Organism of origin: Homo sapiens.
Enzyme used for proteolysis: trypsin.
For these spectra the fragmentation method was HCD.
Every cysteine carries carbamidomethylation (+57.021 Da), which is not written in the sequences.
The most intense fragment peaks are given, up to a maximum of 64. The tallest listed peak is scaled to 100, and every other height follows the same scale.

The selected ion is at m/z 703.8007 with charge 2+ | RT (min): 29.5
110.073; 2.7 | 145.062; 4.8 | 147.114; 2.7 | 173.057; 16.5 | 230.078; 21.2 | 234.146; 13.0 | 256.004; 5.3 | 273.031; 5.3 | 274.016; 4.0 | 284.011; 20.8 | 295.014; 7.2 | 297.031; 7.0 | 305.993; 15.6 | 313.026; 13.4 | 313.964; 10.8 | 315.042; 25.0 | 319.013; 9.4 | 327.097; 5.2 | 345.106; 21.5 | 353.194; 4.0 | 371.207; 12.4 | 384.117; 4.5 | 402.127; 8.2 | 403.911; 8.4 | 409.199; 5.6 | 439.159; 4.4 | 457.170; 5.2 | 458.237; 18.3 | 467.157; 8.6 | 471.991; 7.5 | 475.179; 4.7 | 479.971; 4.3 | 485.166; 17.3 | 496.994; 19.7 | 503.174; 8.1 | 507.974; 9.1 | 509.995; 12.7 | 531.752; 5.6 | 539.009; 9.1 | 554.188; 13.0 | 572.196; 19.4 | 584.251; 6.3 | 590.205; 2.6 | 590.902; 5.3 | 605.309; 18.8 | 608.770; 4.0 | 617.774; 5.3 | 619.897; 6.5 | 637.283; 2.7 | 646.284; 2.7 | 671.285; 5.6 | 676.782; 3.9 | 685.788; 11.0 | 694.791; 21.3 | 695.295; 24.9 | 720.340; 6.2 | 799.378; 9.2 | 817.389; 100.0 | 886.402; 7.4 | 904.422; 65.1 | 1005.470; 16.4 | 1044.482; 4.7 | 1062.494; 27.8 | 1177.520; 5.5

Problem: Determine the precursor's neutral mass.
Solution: (m/z − 1.00728) × 2 = 1405.587 Da.

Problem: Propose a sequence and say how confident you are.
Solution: DGGN[Deamidated]GTSPDFSHSK (prob. 99%)

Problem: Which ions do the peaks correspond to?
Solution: y7 at 817.389, y8 at 904.422, y10 at 1062.494, precursor-H2O^2 isotope at 695.295, b4 at 345.106, precursor-H2O^2 at 694.791, b3 at 230.078, b7-H2O at 572.196, y5 at 605.309, y4 at 458.237, b6-H2O at 485.166, b2 at 173.057, y9 at 1005.470, y2 at 234.146, y3 at 371.207, y7-H2O at 799.378, b5 at 402.127, b6 at 503.174, internal PDFSH at 584.251, y6 at 720.340, internal PDFSHS at 671.285, y7^2 at 409.199, y10^2 at 531.752, y11 at 1177.520, y12^2 at 617.774, b4-H2O at 327.097, a2 at 145.062, a6 at 475.179, y10-H2O at 1044.482, b5-H2O at 384.117, y3-H2O at 353.194, y12-H2O^2 at 608.770, y13-H2O^2 at 637.283, imm. H at 110.073, y13^2 at 646.284, y1 at 147.114, b7 at 590.205

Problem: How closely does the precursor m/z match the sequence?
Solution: +8.7 ppm, based on a calculated m/z of 703.7946.